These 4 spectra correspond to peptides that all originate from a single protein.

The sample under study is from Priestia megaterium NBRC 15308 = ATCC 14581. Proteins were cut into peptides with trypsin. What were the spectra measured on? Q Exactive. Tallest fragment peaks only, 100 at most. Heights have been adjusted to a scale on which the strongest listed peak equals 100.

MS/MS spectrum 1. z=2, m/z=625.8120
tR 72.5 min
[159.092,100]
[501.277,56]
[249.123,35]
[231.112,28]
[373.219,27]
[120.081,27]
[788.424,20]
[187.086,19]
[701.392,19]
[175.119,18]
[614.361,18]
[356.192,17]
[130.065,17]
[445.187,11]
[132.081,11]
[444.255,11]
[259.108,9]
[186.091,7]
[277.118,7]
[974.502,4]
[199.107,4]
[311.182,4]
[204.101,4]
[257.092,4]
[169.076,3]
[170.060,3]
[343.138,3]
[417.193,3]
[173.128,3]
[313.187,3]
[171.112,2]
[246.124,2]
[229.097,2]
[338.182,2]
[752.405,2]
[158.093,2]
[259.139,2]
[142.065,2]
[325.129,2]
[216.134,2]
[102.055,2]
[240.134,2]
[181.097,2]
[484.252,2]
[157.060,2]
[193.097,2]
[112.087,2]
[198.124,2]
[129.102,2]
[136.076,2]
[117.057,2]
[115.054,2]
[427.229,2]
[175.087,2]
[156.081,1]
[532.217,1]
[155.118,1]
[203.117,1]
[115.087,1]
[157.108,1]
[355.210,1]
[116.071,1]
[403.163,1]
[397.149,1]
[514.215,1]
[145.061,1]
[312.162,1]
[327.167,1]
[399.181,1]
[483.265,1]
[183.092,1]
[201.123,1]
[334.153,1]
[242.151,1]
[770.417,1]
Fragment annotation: a1 at 102.06 | imm(R-NH3) at 112.09 | imm(F) at 120.08 | y1-H2O at 157.11 | y1-NH3 at 158.09 | imm(W) at 159.09 | internal LG at 171.11 | internal SL-CO at 173.13 | y1 at 175.12 | internal PT-H2O at 181.10 | internal PT at 199.11 | internal SL at 201.12 | internal LGA at 242.15 | a2 at 249.12 | b2-H2O at 259.11 | y2-NH3 at 259.14 | b2 at 277.12 | internal GAPT at 327.17 | internal FW at 334.15 | y3-H2O at 355.21 | y3-NH3 at 356.19 | y3 at 373.22 | y4-NH3 at 427.23 | y4 at 444.26 | b3-H2O at 445.19 | y5-H2O at 483.27 | y5-NH3 at 484.25 | y5 at 501.28 | b4-H2O at 532.22 | y6 at 614.36 | y7 at 701.39 | y8-H2O at 770.42 | y8 at 788.42 | y9 at 974.50
Interpretation: EFWSSLGAPTR, confident

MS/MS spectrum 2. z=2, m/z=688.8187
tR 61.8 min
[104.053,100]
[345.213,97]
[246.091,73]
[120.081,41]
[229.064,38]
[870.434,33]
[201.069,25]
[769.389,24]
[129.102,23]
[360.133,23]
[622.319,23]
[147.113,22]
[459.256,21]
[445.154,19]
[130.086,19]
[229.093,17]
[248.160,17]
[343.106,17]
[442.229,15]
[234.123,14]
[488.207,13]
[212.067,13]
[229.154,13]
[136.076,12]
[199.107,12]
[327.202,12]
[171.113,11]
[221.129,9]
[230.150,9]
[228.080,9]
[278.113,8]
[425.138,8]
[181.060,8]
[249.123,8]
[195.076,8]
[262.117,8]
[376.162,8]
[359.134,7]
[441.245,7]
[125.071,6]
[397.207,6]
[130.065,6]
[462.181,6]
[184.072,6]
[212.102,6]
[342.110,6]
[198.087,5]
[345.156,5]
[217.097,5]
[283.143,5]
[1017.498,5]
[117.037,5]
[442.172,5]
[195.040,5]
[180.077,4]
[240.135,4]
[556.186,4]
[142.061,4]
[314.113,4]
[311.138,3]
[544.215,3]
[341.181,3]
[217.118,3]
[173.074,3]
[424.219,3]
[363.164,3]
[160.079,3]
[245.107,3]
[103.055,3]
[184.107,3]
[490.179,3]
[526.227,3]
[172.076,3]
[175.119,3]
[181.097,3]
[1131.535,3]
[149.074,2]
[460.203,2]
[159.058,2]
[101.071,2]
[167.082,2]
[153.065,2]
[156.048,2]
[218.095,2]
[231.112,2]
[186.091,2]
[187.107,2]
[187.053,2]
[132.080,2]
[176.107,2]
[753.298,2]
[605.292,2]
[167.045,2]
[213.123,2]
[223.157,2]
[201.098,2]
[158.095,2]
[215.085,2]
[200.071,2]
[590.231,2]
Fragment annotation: imm(M) at 104.05 | imm(F) at 120.08 | y1-H2O at 129.10 | y1-NH3 at 130.09 | imm(Y) at 136.08 | y1 at 147.11 | internal PT-CO at 171.11 | internal PT-H2O at 181.10 | internal NP-CO at 184.11 | internal PT at 199.11 | internal NN-CO at 201.10 | internal NP at 212.10 | a2 at 218.10 | internal FT-CO at 221.13 | b2-H2O at 228.08 | b2-NH3 at 229.06 | internal NN at 229.09 | y2-H2O at 230.15 | internal FT-H2O at 231.11 | internal NF-CO at 234.12 | b2 at 246.09 | y2 at 248.16 | internal FT at 249.12 | internal NF at 262.12 | internal YN at 278.11 | internal FY-CO at 283.14 | internal FY at 311.14 | y3-H2O at 327.20 | b3-NH3 at 343.11 | internal NFT-H2O at 345.16 | y3 at 345.21 | b3 at 360.13 | internal NFT at 363.16 | internal NNF at 376.16 | y4-H2O at 441.25 | y4-NH3 at 442.23 | y4 at 459.26 | b4-NH3 at 490.18 | internal TFYN at 526.23 | y5-NH3 at 605.29 | y5 at 622.32 | y6 at 769.39 | y7 at 870.43 | y8 at 1017.50 | y9 at 1131.54
Interpretation: MNNFTFYNPTK, confident

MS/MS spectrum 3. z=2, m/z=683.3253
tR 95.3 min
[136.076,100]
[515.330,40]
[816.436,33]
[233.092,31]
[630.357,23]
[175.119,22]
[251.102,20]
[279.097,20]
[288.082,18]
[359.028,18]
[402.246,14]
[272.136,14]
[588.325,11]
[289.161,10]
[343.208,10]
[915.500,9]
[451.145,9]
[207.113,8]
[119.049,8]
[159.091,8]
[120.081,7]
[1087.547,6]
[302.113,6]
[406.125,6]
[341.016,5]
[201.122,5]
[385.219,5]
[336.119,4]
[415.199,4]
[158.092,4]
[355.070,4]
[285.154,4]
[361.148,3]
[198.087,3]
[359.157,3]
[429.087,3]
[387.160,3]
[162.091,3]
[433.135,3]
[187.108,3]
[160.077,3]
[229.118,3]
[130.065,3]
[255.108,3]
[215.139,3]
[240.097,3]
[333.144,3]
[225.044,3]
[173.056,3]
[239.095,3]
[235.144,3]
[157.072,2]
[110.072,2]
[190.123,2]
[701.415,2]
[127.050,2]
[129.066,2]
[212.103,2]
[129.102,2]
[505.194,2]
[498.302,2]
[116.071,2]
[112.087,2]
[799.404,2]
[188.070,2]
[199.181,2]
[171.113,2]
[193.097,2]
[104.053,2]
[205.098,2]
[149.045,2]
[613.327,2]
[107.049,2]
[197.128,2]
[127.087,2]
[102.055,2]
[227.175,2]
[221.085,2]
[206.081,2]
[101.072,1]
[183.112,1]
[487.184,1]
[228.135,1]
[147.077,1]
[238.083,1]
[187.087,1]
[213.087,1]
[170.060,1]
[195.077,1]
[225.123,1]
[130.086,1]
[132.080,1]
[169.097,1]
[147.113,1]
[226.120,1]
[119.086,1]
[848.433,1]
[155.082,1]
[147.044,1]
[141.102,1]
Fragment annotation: imm(R-NH3) at 112.09 | imm(Y) at 136.08 | y1-NH3 at 158.09 | imm(W) at 159.09 | internal DG at 173.06 | y1 at 175.12 | internal II-CO at 199.18 | internal DI-CO at 201.12 | internal II at 227.18 | internal IN at 228.14 | internal DI at 229.12 | a2 at 251.10 | y2-NH3 at 272.14 | b2 at 279.10 | internal DGD at 288.08 | y2 at 289.16 | internal WD at 302.11 | b3 at 336.12 | y3-NH3 at 385.22 | y3 at 402.25 | internal WDI at 415.20 | b4-H2O at 433.14 | b4 at 451.15 | y4-NH3 at 498.30 | y4 at 515.33 | y5-NH3 at 613.33 | y5 at 630.36 | y6-NH3 at 799.40 | y6 at 816.44 | y7 at 915.50 | y9 at 1087.55
Interpretation: YDGDVWDIINR, confident

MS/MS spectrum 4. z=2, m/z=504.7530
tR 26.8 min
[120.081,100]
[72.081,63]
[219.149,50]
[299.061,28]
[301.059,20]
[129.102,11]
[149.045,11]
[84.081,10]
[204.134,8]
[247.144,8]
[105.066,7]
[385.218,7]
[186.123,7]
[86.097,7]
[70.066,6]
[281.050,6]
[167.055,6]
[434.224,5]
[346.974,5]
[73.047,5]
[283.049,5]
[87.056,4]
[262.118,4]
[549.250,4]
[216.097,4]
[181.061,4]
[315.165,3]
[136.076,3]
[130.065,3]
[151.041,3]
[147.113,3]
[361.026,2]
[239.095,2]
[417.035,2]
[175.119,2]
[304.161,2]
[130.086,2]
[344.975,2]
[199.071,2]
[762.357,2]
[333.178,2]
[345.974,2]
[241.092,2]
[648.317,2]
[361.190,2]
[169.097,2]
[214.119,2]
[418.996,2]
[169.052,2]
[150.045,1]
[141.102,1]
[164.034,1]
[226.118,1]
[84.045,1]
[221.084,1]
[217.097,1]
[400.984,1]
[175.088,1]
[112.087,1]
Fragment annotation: imm(V) at 72.08 | imm(E-H2O) at 84.05 | imm(K-NH3) at 84.08 | imm(N) at 87.06 | imm(F) at 120.08 | y1-H2O at 129.10 | y1-NH3 at 130.09 | y1 at 147.11 | y2-H2O at 186.12 | y2 at 204.13 | internal NV at 214.12 | a2 at 219.15 | b2 at 247.14 | internal FN at 262.12 | y3-H2O at 315.17 | y3 at 333.18 | b3 at 361.19 | y4 at 434.22 | y5 at 549.25 | y6 at 648.32 | y7 at 762.36
Interpretation: VFNVDTEGK, confident

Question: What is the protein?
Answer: Iron-containing alcohol dehydrogenase family protein (BG04_1934, A0A0B6AMT8).

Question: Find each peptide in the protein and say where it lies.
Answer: MNNFTFYNPTK (1-11), YDGDVWDIINR (113-123), VFNVDTEGK (311-319), EFWSSLGAPTR (334-344).

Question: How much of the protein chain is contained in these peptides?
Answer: Coverage 11% (42/387 residues).